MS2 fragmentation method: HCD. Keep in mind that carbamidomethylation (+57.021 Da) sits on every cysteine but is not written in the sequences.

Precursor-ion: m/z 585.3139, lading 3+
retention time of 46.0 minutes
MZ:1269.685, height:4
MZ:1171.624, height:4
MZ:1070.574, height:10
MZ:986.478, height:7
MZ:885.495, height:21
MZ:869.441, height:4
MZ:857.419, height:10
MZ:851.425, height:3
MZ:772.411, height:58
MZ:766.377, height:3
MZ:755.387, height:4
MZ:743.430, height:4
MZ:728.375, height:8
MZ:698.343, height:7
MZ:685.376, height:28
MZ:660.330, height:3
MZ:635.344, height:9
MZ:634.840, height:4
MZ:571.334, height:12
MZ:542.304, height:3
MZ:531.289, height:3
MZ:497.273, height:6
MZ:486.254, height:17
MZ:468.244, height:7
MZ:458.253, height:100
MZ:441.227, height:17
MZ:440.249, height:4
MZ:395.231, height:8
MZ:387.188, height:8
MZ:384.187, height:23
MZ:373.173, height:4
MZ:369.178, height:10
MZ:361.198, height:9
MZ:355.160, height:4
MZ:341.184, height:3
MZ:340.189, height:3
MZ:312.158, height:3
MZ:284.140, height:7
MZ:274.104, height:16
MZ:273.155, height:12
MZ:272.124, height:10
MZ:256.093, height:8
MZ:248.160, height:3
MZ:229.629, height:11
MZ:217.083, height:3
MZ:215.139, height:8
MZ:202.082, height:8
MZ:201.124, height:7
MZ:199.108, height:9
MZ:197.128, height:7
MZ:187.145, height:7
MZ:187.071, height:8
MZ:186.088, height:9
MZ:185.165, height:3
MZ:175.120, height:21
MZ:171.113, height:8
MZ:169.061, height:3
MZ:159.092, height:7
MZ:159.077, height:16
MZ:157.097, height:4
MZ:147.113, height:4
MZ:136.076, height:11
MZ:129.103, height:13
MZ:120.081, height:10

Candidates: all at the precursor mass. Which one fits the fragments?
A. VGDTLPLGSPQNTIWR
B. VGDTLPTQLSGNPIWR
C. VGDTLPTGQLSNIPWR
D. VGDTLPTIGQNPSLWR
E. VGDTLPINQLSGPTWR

C, peptide VGDTLPTGQLSNIPWR. Compare the matched b and y ions: 8 for A, 11 for B, 16 for C, 10 for D and 8 for E.

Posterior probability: 0.99
Marked peaks: 458.253 y3, 772.411 y6, 685.376 y5, 384.187 PTGQ internal, 175.120 y1, 885.495 y7, 486.254 b5, 441.227 y3-NH3, 274.104 GDT internal, 159.077 TG internal, 129.103 a2, 571.334 y4, 229.629 y3²⁺, 1070.574 y9, 272.124 b3, 186.088 GQ internal, 361.198 y2, 199.108 PT internal, 387.188 GDTL internal, 256.093 GDT-H2O internal, 202.082 SN internal, 171.113 PT-CO internal, 215.139 TL internal, 187.145 TL-CO internal, 159.092 immonium W, 468.244 b5-H2O, 284.140 PW internal, 201.124 LS internal, 197.128 TL-H2O internal, 497.273 PTGQL internal, 869.441 b9, 373.173 b4, 355.160 b4-H2O, 634.840 y11²⁺, 1171.624 y10, 157.097 b2, 755.387 y6-NH3, 217.083 DT internal, 851.425 b9-H2O